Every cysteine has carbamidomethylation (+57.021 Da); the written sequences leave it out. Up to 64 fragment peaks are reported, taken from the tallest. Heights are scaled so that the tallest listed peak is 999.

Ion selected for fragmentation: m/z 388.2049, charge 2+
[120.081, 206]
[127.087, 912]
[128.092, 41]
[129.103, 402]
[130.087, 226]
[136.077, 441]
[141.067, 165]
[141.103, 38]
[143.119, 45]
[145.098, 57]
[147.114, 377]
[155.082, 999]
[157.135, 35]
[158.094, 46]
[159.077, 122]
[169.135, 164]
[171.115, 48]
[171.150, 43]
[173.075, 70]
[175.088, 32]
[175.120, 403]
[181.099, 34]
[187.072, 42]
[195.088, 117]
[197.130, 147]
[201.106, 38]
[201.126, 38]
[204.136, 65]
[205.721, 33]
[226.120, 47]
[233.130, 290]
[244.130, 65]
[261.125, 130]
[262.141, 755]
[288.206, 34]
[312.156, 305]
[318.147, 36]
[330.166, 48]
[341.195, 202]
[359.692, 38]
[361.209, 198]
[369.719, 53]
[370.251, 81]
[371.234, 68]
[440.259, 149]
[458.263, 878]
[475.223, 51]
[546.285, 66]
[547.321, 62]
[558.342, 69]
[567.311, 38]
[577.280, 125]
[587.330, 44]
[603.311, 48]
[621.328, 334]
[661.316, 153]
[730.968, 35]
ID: GPYPVDK
Posterior probability: 99%
Calculated monoisotopic mass: 774.3912 Da
Precursor mass error: +5.2 ppm
Share of listed intensity explained: 70%
Observed mass: 774.395 Da
Residues the ladder does not order: none
Fragment ions:
[120.081, 206] "none"
[127.087, 912] "a(2)"
[128.092, 41] "a(2) 13C"
[129.103, 402] "y(1)-H2O"
[130.087, 226] "y(1)-NH3"
[136.077, 441] "immonium Y"
[141.067, 165] "none"
[141.103, 38] "none"
[143.119, 45] "none"
[145.098, 57] "none"
[147.114, 377] "y(1)"
[155.082, 999] "b(2)"
[157.135, 35] "none"
[158.094, 46] "none"
[159.077, 122] "none"
[169.135, 164] "internal PV-CO"
[171.115, 48] "none"
[171.150, 43] "none"
[173.075, 70] "none"
[175.088, 32] "none"
[175.120, 403] "none"
[181.099, 34] "none"
[187.072, 42] "none"
[195.088, 117] "none"
[197.130, 147] "internal PV"
[201.106, 38] "none"
[201.126, 38] "none"
[204.136, 65] "none"
[205.721, 33] "none"
[226.120, 47] "none"
[233.130, 290] "internal PY-CO"
[244.130, 65] "y(2)-H2O"
[261.125, 130] "internal PY"
[262.141, 755] "y(2)"
[288.206, 34] "none"
[312.156, 305] "internal PVD"
[318.147, 36] "b(3)"
[330.166, 48] "none"
[341.195, 202] "none"
[359.692, 38] "y(6)^2"
[361.209, 198] "y(3)"
[369.719, 53] "none"
[370.251, 81] "none"
[371.234, 68] "none"
[440.259, 149] "none"
[458.263, 878] "y(4)"
[475.223, 51] "internal YPVD"
[546.285, 66] "none"
[547.321, 62] "none"
[558.342, 69] "none"
[567.311, 38] "none"
[577.280, 125] "none"
[587.330, 44] "none"
[603.311, 48] "y(5)-H2O"
[621.328, 334] "y(5)"
[661.316, 153] "none"
[730.968, 35] "none"

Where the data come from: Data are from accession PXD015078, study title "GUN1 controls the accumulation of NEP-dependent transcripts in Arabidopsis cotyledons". Sample: Arabidopsis thaliana. Sample details: strain: Col-0; genotype: wild type; material: seedlings (cotyledons); treatment: lincomycin; time: 6 days after sowing; extract: soluble protein fraction. Enzymatic digestion was performed using trypsin. Instrument: Q Exactive.